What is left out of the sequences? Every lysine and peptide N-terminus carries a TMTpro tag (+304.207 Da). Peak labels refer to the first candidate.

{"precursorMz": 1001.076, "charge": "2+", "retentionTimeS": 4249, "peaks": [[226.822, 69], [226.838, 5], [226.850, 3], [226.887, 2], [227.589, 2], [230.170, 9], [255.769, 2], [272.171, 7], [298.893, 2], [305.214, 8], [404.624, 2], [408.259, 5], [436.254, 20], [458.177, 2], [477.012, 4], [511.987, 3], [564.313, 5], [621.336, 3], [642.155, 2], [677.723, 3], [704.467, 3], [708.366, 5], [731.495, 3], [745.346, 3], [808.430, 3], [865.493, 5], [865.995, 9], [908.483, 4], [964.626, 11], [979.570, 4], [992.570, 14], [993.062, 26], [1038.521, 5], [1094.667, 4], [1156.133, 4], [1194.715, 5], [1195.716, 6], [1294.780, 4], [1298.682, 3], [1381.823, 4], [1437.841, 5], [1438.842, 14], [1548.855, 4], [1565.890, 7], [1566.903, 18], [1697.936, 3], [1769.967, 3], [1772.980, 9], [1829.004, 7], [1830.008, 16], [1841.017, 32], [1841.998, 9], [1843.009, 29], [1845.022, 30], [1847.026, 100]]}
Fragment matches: y2 +PR 272.171, y3 +K 704.467, y5 +FL 964.626, y7 +TE 1194.715, y10 +GSV 1437.841, y11 +Q 1565.890, b1 +M 436.254, b2 +Q 564.313, b3 +G 621.336, b4 +S 708.366, b6 +VT 908.483, b10²⁺ 865.493, y11-NH3 1548.855, a1 408.259, parent-NH3²⁺ 992.570, tag ion 305.214, b10²⁺ 13C 865.995, y7 13C 1195.716
Suggested sequence: MQGSVTEFLKPR (0.99)
Modified residues: only the fixed ones
Formula: C77[13C]14H151N19[15N]4O24S
Monoisotopic mass: 2000.1374 Da

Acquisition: Proteins were proteolysed with trypsin. Run on Orbitrap Fusion Lumos.